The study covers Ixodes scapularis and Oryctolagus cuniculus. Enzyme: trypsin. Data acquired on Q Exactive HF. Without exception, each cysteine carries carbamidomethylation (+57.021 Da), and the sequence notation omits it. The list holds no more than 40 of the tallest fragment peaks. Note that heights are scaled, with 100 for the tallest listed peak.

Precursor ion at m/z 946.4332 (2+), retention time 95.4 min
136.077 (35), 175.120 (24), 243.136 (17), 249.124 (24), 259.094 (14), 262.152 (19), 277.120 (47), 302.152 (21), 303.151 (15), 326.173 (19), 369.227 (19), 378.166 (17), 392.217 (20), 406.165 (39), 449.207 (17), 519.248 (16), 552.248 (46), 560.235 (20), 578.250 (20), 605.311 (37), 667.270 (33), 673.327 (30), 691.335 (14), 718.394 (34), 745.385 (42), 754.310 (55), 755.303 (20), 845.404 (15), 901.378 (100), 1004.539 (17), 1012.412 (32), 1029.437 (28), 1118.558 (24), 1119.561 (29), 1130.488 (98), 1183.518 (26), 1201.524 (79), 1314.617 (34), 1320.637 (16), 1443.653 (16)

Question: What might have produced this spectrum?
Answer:
1. ATFEELATQFSDCSSAK: near certain

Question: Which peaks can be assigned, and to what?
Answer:
ion	m/z
y4	392.217
y5	552.248
y6	667.270
y7	754.310
y8	901.378
y9	1029.437
y10	1130.488
y11	1201.524
y12	1314.617
y13	1443.653
b4	449.207
b5	578.250
b6	691.335
y9-NH3	1012.412
y11-H2O	1183.518
b3-H2O	302.152
b5-H2O	560.235
b6-H2O	673.327
b8-H2O	845.404
internal EL	243.136
internal TF	249.124
internal EE	259.094
internal FE	277.120
internal TFE	378.166
internal FEE	406.165
internal FEEL	519.248